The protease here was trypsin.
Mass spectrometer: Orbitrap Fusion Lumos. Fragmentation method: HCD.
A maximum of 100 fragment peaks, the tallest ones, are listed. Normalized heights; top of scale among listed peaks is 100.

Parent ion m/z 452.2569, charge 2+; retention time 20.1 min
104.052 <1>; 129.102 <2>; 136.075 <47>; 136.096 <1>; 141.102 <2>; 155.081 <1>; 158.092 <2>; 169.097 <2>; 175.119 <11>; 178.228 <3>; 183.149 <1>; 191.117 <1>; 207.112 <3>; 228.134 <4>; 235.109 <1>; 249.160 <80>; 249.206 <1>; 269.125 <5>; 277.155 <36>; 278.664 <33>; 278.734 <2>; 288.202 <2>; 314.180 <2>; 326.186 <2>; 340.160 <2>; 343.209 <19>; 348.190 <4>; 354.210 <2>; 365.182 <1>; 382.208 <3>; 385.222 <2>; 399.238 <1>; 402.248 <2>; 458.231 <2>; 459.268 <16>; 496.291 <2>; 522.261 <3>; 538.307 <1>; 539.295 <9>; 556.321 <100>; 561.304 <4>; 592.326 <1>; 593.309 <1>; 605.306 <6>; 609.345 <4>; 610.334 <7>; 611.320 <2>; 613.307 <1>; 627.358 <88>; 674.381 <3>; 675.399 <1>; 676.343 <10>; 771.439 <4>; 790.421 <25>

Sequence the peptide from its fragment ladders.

With m/z 452.2569 and charge 2+, the precursor has a neutral mass of 902.499 Da.

Stepping through the y ions from the C-terminus, beginning from water plus a proton (19.018):
y1 175.119: +156.101 = R
y2 288.202: +113.083 = L/I
y3 402.248: +114.046 = N
y4 459.268: +57.020 = G
y5 556.321: +97.053 = P
y6 627.358: +71.037 = A
y7 790.421: +163.063 = Y
Difference between MH+ and the last y ion: 113.09 = L/I

b-ion series, N-terminus onward, starting at 1.007 (a proton):
b2 277.155: +276.148 = a gap, perhaps L/I + Y
b3 348.190: +71.035 = A

The peptide LYAPGNLR is the match, with a theoretical mass of 902.497 Da. Caveat: nothing in these steps tells L from I.

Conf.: confident
Ions assigned:
175.12: y1
288.20: y2
402.25: y3
459.27: y4
556.32: y5
278.66: y5++
627.36: y6
314.18: y6++
790.42: y7
277.16: b2
348.19: b3
158.09: y1-NH3
385.22: y3-NH3
539.30: y5-NH3
610.33: y6-NH3
249.16: a2
141.10: internal AP-CO
155.08: internal PG
169.10: internal AP
207.11: internal YA-CO
228.13: internal NL
235.11: internal YA
269.13: internal PGN
340.16: internal APGN
382.21: internal PGNL
136.08: Imm-Y